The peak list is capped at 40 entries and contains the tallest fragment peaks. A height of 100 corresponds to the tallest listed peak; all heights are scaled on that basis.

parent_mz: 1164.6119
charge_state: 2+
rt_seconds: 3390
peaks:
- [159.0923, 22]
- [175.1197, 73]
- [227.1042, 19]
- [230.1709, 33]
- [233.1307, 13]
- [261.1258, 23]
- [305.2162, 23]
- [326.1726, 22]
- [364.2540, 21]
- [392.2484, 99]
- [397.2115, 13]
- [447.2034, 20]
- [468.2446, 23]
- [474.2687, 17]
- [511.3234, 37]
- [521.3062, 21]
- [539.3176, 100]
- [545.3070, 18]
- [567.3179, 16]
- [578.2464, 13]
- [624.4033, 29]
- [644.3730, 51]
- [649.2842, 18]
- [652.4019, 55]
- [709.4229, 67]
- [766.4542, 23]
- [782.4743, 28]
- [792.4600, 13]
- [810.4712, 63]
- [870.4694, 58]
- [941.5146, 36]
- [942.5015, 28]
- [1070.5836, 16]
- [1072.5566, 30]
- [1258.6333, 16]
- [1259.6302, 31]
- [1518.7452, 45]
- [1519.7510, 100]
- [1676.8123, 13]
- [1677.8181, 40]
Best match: [TMTpro]-SFIGTPYWMAPEVAAVER [0.99]
PTMs: a TMTpro tag on the N-terminus
Calculated mass: 2327.1945 Da
Bonds covered: 13 of 17
Observed mass: 2327.209 Da
Residues whose order the peaks leave open: P6-Y7, P11-E12, A15-E17
Fragment annotation: 539.3176 b2, 392.2484 b1, 175.1197 y1, 709.4229 b4, 810.4712 b5, 870.4694 y8, 652.4019 b3, 644.3730 y6, 1518.7452 y13, 511.3234 a2, 941.5146 y9, 1072.5566 y10, 624.4033 a3, 782.4743 a5, 468.2446 internal PEVAA, 261.1258 internal PY, 305.2162 cleaved tag, 326.1726 internal PEV, 159.0923 imm W, 521.3062 b2-H2O, 364.2540 a1, 447.2034 internal PYW, 227.1042 internal PE, 545.3070 y5, 649.2842 internal PYWMA, 474.2687 y4, 1258.6333 y11, 567.3179 internal PEVAAV, 1070.5836 b7, 1676.8123 y15, 792.4600 b5-H2O, 397.2115 internal APEV, 578.2464 internal PYWM, 233.1307 internal PY-CO

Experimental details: The origin of the sample is Mus musculus. Experimental condition: material: medial prefrontal cortex. The digestion used trypsin. Acquisition was done on Orbitrap Fusion Lumos.